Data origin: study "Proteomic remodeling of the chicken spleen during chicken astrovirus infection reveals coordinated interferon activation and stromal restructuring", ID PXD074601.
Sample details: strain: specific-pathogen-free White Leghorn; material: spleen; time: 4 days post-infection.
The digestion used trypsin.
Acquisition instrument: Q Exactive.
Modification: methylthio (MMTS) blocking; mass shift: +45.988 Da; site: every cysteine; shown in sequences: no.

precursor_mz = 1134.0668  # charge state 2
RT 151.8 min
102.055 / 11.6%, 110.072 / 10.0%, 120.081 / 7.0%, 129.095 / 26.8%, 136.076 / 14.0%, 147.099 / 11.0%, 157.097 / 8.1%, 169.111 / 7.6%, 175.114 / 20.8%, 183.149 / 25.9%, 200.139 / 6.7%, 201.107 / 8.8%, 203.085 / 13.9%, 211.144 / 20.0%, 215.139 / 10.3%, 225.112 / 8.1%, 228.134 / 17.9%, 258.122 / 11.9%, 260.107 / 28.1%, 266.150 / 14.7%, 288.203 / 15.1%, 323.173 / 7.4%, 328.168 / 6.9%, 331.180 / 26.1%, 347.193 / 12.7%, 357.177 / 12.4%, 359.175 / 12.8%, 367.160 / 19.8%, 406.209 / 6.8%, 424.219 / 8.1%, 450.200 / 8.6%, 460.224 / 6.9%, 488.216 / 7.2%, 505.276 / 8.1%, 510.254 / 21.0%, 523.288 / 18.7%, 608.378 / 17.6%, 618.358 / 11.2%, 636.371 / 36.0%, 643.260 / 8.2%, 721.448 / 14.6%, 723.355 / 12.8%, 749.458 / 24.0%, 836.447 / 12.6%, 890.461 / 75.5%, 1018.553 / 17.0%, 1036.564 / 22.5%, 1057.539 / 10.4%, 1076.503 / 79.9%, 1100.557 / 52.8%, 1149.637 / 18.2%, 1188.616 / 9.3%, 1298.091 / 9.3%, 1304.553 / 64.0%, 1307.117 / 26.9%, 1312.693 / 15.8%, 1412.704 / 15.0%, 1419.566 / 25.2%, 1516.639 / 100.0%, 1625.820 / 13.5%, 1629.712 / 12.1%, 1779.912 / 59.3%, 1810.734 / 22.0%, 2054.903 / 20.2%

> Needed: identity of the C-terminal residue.
That is lysine (K).

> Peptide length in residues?
Residue count: 21.

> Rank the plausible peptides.
MAGVEPGPDTYLSLLNVYAEK, very high

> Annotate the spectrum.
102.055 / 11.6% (immonium E), 110.072 / 10.0% (none), 120.081 / 7.0% (none), 129.095 / 26.8% (none), 136.076 / 14.0% (immonium Y), 147.099 / 11.0% (none), 157.097 / 8.1% (none), 169.111 / 7.6% (none), 175.114 / 20.8% (none), 183.149 / 25.9% (none), 200.139 / 6.7% (none), 201.107 / 8.8% (none), 203.085 / 13.9% (b2), 211.144 / 20.0% (none), 215.139 / 10.3% (none), 225.112 / 8.1% (none), 228.134 / 17.9% (internal AGV), 258.122 / 11.9% (none), 260.107 / 28.1% (b3), 266.150 / 14.7% (none), 288.203 / 15.1% (none), 323.173 / 7.4% (none), 328.168 / 6.9% (none), 331.180 / 26.1% (a4), 347.193 / 12.7% (y3), 357.177 / 12.4% (internal AGVE), 359.175 / 12.8% (b4), 367.160 / 19.8% (internal PGPD), 406.209 / 6.8% (none), 424.219 / 8.1% (none), 450.200 / 8.6% (none), 460.224 / 6.9% (a5), 488.216 / 7.2% (b5), 505.276 / 8.1% (none), 510.254 / 21.0% (y4), 523.288 / 18.7% (none), 608.378 / 17.6% (none), 618.358 / 11.2% (none), 636.371 / 36.0% (none), 643.260 / 8.2% (none), 721.448 / 14.6% (none), 723.355 / 12.8% (y6), 749.458 / 24.0% (none), 836.447 / 12.6% (y7), 890.461 / 75.5% (y16^2), 1018.553 / 17.0% (y9-H2O), 1036.564 / 22.5% (y9), 1057.539 / 10.4% (none), 1076.503 / 79.9% (none), 1100.557 / 52.8% (none), 1149.637 / 18.2% (y10), 1188.616 / 9.3% (none), 1298.091 / 9.3% (none), 1304.553 / 64.0% (none), 1307.117 / 26.9% (none), 1312.693 / 15.8% (y11), 1412.704 / 15.0% (none), 1419.566 / 25.2% (none), 1516.639 / 100.0% (none), 1625.820 / 13.5% (y14), 1629.712 / 12.1% (none), 1779.912 / 59.3% (y16), 1810.734 / 22.0% (none), 2054.903 / 20.2% (none)

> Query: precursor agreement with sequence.
Calc. m/z 1134.0668, error 0.0 ppm.

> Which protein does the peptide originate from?
Leucine rich pentatricopeptide repeat containing (LRPPRC, A0A8V0ZKH6), residues 290 to 310.

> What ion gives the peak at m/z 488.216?
The ion b5 gives the peak at m/z 488.216; it corresponds to the first 5 residues (MAGVE), charge 1+.

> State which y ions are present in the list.
y3, y4, y6, y7, y9, y10, y11, y14 and y16.